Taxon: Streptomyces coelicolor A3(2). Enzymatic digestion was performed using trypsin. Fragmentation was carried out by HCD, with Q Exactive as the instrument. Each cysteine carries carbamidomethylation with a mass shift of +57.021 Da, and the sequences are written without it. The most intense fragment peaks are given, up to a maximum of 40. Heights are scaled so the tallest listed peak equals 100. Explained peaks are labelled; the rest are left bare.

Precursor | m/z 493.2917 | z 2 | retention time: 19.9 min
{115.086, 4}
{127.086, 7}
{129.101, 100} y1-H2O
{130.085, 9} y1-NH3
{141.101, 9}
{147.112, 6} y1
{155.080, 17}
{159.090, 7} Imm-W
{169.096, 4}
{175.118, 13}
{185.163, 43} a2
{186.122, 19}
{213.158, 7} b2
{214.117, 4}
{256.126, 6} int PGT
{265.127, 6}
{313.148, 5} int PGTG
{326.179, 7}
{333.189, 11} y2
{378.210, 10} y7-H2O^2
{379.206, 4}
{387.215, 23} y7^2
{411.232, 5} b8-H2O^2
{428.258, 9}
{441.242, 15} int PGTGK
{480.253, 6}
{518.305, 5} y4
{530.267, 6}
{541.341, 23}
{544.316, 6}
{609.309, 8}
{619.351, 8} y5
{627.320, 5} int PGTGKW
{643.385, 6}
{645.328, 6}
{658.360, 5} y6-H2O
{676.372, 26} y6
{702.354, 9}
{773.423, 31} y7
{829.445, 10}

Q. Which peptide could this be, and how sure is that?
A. IVPGTGKWK (secure, 99%)

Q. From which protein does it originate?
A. Small ribosomal subunit protein uS9 (rpsI, Q53875), residues 60 to 68.